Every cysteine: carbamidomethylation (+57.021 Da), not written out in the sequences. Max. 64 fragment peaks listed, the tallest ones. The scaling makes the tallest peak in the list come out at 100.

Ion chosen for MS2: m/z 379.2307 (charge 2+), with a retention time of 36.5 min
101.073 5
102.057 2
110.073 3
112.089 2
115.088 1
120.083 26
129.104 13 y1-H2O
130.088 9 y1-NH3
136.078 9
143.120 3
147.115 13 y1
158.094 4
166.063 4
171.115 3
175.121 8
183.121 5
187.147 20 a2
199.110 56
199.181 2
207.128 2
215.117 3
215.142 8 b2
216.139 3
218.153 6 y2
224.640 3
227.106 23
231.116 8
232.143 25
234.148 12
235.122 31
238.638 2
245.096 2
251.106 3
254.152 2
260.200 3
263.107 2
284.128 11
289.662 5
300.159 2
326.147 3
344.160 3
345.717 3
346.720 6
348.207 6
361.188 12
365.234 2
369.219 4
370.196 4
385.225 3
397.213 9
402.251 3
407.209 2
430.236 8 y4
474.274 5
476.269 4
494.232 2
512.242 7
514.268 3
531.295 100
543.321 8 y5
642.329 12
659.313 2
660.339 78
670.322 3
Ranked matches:
1. TLLPDAK (confidence 85%)
Modified residues: none; Chemical formula: C34H60N8O11; Calculated mass: 756.4382 Da; Explained intensity: 13%; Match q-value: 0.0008; Organism: Carnobacterium divergens; Measured neutral mass: 756.447 Da
Probably co-isolated: PHIQFDYSK, 3+, precursor 378.86. Ions: 234.148 y2; 235.122 b2; 348.207 b3; 397.213 y3; 476.269 b4; 512.242 y4; 659.313 y5

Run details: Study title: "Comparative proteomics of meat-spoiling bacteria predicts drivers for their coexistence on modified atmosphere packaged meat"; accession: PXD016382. Recorded for this sample: material: bacterial cells; medium: meat simulation medium; time: exponential growth phase. Digestion was done with trypsin. Fragmentation by HCD; spectra measured on Q Exactive HF-X.